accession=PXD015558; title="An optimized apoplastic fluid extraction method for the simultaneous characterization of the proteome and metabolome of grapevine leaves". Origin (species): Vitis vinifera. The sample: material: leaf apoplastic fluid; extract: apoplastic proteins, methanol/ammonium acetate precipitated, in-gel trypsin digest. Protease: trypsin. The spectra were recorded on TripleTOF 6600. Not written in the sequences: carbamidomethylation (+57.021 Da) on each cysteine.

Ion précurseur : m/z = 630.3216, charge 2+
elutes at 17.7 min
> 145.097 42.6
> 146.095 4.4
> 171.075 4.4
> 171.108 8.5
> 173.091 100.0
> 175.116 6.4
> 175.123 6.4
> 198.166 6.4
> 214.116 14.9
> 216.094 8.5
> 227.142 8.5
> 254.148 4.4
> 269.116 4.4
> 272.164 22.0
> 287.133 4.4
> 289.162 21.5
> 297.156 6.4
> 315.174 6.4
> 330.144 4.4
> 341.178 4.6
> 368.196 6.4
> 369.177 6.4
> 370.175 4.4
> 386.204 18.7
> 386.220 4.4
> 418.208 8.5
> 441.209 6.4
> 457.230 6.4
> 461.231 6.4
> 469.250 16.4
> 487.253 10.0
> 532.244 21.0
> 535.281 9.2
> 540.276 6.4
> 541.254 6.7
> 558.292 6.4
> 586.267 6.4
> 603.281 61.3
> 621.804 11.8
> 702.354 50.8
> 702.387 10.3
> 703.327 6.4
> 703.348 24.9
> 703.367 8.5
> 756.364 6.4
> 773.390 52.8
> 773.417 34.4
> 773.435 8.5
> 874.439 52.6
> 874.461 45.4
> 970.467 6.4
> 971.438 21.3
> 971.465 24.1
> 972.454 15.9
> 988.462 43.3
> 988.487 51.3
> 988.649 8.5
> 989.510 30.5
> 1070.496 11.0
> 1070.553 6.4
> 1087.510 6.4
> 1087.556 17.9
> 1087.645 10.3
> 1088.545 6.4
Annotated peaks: y1 at 175.12, y2 at 289.16, y3 at 418.21, y4 at 532.24, y5 at 603.28, y6 at 702.35, y7 at 773.39, y8 at 874.44, y9 at 988.49, y10 at 1087.56, b2 at 173.09, b3 at 272.16, b4 at 386.20, b5 at 487.25, b6 at 558.29, b10 at 971.47, y5-NH3 at 586.27, y7-NH3 at 756.36, y9-H2O at 970.47, y10-NH3 at 1070.50, y10-H2O++ at 535.28, b3-H2O at 254.15, b4-H2O at 368.20, b4-NH3 at 369.18, b5-H2O at 469.25, b6-H2O at 540.28, b6-NH3 at 541.25, a2 at 145.10, prec-NH3++ at 621.80, int VN at 214.12, int NT at 216.09, int NTA at 287.13, y6 isotope at 703.35, b10 isotope at 972.45, y10 isotope at 1088.55
Suggested sequence: TAVNTAVANENR
Confidence: confident
Other candidates: none in contention
Molecular formula: C50H86N18O20
Error: +1.6 ppm
Cleavages seen: 10 of 11
Protein's organism: Vitis vinifera
Residues whose order the peaks leave open: T1-A2